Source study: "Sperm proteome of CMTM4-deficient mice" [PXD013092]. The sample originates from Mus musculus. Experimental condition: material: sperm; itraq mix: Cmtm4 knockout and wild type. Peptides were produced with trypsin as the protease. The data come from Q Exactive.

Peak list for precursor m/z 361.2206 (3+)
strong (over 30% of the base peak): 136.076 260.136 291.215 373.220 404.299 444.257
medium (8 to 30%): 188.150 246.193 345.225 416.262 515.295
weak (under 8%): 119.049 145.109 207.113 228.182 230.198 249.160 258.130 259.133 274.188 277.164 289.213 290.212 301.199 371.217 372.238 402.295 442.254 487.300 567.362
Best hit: (itraq4)-DIAAYIK(itraq4) (almost certain)
Theoretical neutral mass: 1080.6423 Da | Precursor error: -2.1 ppm | Share of listed intensity explained: 88% | Taxon: Mus musculus
Assigned peaks:
136.076	Y immonium
291.215	y1
260.136	b1
444.257	b3
373.220	b2
404.299	y2
515.295	b4
345.225	a2
416.262	a3
145.109	cleaved tag
567.362	y3
274.188	y1-NH3
487.300	a4